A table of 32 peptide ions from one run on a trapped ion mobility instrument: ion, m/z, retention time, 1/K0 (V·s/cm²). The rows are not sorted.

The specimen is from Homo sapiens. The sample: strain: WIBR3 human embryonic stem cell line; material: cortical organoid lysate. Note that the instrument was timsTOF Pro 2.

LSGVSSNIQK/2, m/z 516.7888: 6.9 min, 1/K0 0.817
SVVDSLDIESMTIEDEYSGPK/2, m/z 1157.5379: 72.1 min, 1/K0 1.185
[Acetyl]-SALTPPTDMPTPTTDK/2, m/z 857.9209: 56.5 min, 1/K0 1.061
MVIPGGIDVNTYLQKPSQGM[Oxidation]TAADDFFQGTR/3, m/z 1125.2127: 74.0 min, 1/K0 1.068
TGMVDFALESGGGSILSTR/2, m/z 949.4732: 69.4 min, 1/K0 1.103
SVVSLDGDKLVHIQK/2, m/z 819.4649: 41.4 min, 1/K0 1.093
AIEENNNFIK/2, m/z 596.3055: 28.0 min, 1/K0 0.871
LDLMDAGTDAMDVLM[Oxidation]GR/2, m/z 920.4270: 84.1 min, 1/K0 1.080
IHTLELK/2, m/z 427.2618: 17.4 min, 1/K0 0.790
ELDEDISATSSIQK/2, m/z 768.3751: 37.3 min, 1/K0 0.965
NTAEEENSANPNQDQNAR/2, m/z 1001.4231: 8.4 min, 1/K0 1.055
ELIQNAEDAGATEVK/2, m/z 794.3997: 36.6 min, 1/K0 0.989
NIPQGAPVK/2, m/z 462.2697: 15.3 min, 1/K0 0.753
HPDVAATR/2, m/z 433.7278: 3.7 min, 1/K0 0.770
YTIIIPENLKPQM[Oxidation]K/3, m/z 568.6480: 49.2 min, 1/K0 0.830
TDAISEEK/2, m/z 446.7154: 5.3 min, 1/K0 0.757
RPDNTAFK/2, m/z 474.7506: 4.1 min, 1/K0 0.804
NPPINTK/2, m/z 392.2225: 5.1 min, 1/K0 0.706
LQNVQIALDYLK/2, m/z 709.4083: 62.9 min, 1/K0 0.971
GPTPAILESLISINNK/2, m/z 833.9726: 77.1 min, 1/K0 1.033
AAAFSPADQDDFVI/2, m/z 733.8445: 71.5 min, 1/K0 0.957
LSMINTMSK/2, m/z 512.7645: 31.1 min, 1/K0 0.820
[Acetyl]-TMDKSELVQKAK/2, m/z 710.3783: 20.1 min, 1/K0 0.987
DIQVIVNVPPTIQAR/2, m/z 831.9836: 64.1 min, 1/K0 1.029
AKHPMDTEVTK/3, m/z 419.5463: 4.0 min, 1/K0 0.710
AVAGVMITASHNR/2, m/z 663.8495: 20.5 min, 1/K0 0.966
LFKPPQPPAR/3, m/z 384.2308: 25.3 min, 1/K0 0.754
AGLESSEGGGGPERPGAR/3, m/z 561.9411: 12.4 min, 1/K0 0.760
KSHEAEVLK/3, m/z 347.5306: 3.0 min, 1/K0 0.706
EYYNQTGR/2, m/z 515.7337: 8.3 min, 1/K0 0.809
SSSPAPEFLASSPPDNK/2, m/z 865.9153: 41.6 min, 1/K0 1.028
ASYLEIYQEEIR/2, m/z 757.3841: 57.3 min, 1/K0 0.979